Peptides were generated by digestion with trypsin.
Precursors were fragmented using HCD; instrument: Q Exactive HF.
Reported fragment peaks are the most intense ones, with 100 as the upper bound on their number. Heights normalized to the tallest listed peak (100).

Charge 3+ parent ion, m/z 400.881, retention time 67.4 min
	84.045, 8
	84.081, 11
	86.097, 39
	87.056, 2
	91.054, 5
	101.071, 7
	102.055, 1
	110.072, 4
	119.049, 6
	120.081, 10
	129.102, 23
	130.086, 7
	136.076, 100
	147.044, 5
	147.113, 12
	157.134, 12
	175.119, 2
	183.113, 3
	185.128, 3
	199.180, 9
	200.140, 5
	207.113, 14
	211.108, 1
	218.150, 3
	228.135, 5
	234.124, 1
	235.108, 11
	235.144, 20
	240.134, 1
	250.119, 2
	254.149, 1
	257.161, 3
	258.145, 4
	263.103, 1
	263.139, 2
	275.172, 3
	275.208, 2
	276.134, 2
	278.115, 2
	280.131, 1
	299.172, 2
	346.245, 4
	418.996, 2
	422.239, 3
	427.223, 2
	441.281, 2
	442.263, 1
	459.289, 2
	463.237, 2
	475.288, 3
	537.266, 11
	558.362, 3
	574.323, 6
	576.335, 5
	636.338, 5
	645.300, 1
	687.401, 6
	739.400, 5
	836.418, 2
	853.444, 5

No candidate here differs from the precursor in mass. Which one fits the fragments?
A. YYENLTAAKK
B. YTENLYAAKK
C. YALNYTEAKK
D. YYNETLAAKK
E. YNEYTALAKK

Answer: C (YALNYTEAKK).

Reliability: high
What each peak is:
147.113  y1
275.208  y2
346.245  y3
475.288  y4
576.335  y5
739.400  y6
853.444  y7
427.223  y7++
235.108  b2
129.102  y1-H2O
130.086  y1-NH3
836.418  y7-NH3
207.113  a2
157.134  internal AL-CO
185.128  internal AL
200.140  internal AK
228.135  internal LN
250.119  internal NY-CO
278.115  internal NY
299.172  internal ALN
84.045  imm(E-H2O)
84.081  imm(K-NH3)
86.097  imm(L/I)
87.056  imm(N)
102.055  imm(E)
136.076  imm(Y)